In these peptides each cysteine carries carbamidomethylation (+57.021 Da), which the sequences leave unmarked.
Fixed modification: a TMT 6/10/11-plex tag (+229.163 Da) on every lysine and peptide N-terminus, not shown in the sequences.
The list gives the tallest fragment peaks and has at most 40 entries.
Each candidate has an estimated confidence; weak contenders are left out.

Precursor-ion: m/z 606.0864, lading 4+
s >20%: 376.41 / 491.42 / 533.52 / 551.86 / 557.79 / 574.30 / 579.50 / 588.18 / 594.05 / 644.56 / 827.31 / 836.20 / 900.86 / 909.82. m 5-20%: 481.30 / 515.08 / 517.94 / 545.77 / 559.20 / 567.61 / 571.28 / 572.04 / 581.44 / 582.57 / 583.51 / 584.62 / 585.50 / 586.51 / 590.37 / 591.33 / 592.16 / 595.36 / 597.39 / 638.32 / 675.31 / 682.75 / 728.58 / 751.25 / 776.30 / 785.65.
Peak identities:
m/z 376.41: y1 +K
m/z 491.42: y2 +D
m/z 590.37: y8 2+
m/z 571.28: b8 2+
m/z 785.65: b12 2+
m/z 836.20: b13 2+ +T
m/z 909.82: b14 2+ +F
m/z 586.51: y3-H2O
m/z 827.31: b13-H2O 2+
Call: SWPEGHFATITLTFIDK (99%)
Molecular formula: C109[13C]8H175N23[15N]2O30
Theoretical neutral mass: 2420.3146 Da
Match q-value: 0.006
Protein: Activator of 90 kDa heat shock protein ATPase homolog 1 (AHSA1, O95433)

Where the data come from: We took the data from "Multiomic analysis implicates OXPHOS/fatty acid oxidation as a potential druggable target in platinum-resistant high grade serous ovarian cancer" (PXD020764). The origin of the sample is Homo sapiens. Experimental condition: material: cells; health: high grade serous ovarian cancer; extract: acetyl-lysine peptide enrichment (acetylome); multiplexed conditions: cell line pairs (platinum-sensitive and resistant), carboplatin 8 h, 24 h or vehicle, plus bridge channel. Cleavage enzyme: trypsin. Spectra from Orbitrap Fusion, fragmentation method CID. Fragment masses are of low resolution, good to about 0.5 m/z.